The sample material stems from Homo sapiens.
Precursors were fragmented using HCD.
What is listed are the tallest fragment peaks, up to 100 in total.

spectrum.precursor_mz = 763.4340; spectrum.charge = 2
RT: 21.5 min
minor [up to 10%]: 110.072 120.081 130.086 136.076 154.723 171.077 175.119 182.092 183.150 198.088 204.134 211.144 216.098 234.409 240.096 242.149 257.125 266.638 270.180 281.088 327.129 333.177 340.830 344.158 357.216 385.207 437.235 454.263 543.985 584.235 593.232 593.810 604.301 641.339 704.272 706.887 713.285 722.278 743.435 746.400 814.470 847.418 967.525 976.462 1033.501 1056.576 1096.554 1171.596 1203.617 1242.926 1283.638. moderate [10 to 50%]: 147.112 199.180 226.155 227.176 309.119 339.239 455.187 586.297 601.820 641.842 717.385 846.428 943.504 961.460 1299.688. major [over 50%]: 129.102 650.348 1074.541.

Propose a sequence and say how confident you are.
1. LLPKLDELRDEGK (99%)

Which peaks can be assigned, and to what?
m/z 650.348: y11 2+
m/z 129.102: y1-H2O
m/z 1074.541: y9
m/z 226.155: internal-PK
m/z 199.180: a2
m/z 961.460: y8
m/z 1299.688: y11
m/z 846.428: y7
m/z 601.820: y10 2+
m/z 147.112: y1
m/z 339.239: internal-LPK
m/z 641.842: y11-NH3 2+
m/z 227.176: b2
m/z 586.297: y5-H2O
m/z 717.385: y6
m/z 204.134: y2
m/z 641.339: y11-H2O 2+
m/z 130.086: y1-NH3
m/z 706.887: y12 2+
m/z 454.263: internal-PKLD
m/z 333.177: y3
m/z 211.144: internal-LP
m/z 604.301: y5
m/z 357.216: internal-KLD
m/z 183.150: internal-LP-CO

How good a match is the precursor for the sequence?
With a calculated m/z of 763.4329, the error comes to +1.5 ppm.

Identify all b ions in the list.
b2.

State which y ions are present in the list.
y1, y2, y3, y5, y6, y7, y8, y9, y10, y11 and y12.

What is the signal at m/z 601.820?
What appears at m/z 601.820 is y10 2+, namely the last 10 residues (KLDELRDEGK), charge 2+.